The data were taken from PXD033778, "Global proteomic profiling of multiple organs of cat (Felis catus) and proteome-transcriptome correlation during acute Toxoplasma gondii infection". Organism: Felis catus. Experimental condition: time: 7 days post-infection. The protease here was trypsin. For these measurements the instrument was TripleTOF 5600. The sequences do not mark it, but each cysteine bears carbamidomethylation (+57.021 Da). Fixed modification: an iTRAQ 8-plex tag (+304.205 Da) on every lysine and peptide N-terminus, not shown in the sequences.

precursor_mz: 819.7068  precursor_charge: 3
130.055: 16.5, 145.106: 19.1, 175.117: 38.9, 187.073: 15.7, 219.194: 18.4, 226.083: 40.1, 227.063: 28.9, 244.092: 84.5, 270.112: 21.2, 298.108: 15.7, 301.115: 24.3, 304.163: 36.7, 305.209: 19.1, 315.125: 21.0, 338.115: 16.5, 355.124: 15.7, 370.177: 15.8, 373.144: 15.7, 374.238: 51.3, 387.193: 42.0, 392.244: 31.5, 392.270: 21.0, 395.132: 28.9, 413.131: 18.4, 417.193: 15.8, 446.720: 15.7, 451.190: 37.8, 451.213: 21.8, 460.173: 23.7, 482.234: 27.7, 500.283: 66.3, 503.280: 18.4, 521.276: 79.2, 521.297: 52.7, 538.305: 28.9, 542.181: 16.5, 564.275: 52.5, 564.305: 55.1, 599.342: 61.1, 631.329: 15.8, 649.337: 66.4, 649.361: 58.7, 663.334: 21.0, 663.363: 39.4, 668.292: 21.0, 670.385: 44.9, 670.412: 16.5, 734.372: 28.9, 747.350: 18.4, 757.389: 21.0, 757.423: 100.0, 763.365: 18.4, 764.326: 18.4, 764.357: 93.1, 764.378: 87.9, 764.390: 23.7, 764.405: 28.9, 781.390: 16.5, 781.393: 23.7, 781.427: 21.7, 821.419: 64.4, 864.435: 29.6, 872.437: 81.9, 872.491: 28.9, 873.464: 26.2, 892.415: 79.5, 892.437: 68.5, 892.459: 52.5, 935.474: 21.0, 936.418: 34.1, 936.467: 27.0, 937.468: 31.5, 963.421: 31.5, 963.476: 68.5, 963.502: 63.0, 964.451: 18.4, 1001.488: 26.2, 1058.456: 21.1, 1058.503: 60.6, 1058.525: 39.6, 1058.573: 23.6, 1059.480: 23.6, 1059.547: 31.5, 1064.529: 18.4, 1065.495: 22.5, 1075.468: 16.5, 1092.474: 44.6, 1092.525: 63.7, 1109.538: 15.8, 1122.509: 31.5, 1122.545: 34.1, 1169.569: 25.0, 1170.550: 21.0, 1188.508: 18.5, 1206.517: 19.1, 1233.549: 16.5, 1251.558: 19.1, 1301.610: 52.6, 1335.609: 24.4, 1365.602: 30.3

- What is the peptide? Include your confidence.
  SEQDQAENEGEDSAVLM[+15.9949]ER
Confidence in the match: 99%

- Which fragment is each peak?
  757.423: y7-CH4SO, 764.378: b4, 892.437: b5, 963.476: b6, 649.337: b3, 500.283: y4-CH4SO, 821.419: y7, 1092.525: b7, 521.297: b2, 1301.610: y12-CH4SO, 564.275: y4, 663.363: y5, 175.117: y1, 451.190: y3, 304.163: y2, 392.244: b1, 937.468: y8 isotope, 1122.509: y10, 1365.602: y12, 864.435: a5, 936.467: y8, 1335.609: b9, 301.115: internal-NEG, 1065.495: y9, 935.474: a6, 1251.558: y11, 503.280: b2-H2O, 747.350: b4-NH3, 1064.529: a7, 1075.468: b7-NH3, 1233.549: y11-H2O, 631.329: b3-H2O